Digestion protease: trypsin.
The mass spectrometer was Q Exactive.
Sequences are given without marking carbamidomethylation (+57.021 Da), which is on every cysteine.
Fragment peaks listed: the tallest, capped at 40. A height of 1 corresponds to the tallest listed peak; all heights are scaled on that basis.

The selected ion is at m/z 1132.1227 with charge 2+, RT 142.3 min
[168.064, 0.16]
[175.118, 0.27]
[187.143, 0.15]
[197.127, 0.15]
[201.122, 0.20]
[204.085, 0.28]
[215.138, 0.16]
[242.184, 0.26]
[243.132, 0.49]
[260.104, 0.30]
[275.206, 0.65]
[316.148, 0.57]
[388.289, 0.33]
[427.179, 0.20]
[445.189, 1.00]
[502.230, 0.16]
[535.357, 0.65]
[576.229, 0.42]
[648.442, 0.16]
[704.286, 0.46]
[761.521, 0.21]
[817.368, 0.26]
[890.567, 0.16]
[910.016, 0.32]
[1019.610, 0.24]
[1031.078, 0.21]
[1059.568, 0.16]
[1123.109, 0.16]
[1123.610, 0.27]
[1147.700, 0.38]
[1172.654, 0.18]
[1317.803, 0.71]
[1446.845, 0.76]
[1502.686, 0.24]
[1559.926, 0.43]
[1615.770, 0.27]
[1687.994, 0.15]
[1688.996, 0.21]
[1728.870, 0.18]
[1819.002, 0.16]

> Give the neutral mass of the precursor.
2262.231 Da = 2 × (m/z − 1.00728).

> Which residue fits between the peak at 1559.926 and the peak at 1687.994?
The distance between the peaks is 128.068, which fits the residue mass of glutamine (Q), 128.059.

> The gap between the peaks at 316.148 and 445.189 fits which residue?
A residue mass of 129.043, that of glutamate (E), matches the observed gap of 129.041.

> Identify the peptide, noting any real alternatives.
* SDLEMQIEGLKEELIFLKK (confidence 90%)

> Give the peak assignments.
445.189	b4
1446.845	y12
1317.803	y11
275.206	y2
535.357	y4
316.148	b3
243.132	internal LE
704.286	b6
1559.926	y13
576.229	b5
1147.700	y9
388.289	y3
910.016	y15++
260.104	internal MQ
1123.610	p-H2O++ isotope
1615.770	b14
817.368	b7
242.184	internal LK
1502.686	b13
1019.610	y8
1688.996	y14 isotope
761.521	y6
1031.078	y17++
427.179	b4-H2O
1728.870	b15
890.567	y7
648.442	y5
215.138	internal LE-CO
502.230	internal LEMQ
1123.109	p-H2O++
1687.994	y14

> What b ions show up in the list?
b3, b4, b5, b6, b7, b13, b14 and b15.

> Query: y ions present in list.
y2, y3, y4, y5, y6, y7, y8, y9, y11, y12, y13, y14, y15 and y17.